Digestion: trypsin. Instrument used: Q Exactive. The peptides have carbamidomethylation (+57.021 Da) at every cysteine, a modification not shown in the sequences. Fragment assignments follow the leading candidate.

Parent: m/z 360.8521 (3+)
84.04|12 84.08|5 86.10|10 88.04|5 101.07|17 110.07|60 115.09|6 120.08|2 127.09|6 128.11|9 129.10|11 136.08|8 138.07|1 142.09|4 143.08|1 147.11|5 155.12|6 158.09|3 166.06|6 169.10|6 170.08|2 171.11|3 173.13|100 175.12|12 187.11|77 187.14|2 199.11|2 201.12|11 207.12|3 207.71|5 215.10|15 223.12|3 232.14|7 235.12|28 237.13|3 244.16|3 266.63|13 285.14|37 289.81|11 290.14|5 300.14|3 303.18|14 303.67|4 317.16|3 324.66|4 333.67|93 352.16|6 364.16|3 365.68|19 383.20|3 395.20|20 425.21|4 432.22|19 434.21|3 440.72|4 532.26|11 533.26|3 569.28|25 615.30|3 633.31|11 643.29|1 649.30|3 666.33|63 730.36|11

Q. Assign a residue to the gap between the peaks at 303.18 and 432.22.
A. Gap of 129.04 observed, consistent with residue mass 129.04 for glutamate (E).

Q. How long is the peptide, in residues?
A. Its length is 9 residues.

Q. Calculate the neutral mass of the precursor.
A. It comes to 1079.534 Da, via (m/z − 1.00728) × 3.

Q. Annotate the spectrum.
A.
175.12,y1 +R
303.18,y2 +Q
432.22,y3 +E
569.28,y4 +H
285.14,y4++
666.33,y5 +P
333.67,y5++
383.20,y6++ +V
440.72,y7++ +D
201.12,b2 +TV
158.09,y1-NH3
649.30,y5-NH3
324.66,y5-H2O++
173.13,a2
207.12,int(PH-CO)
235.12,int(PH)
364.16,int(PHE)
84.04,imm(E-H2O)
88.04,imm(D)
101.07,imm(Q)
110.07,imm(H)

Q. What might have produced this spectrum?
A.
1. TVDVPHEQR (99%)
Likely interfering peptide: DVHPTHYGR (3+, m/z 361.18): b2 215.10, y2 232.14, b3 352.16, y3 395.20, y4 532.26, y5 633.31, y6 730.36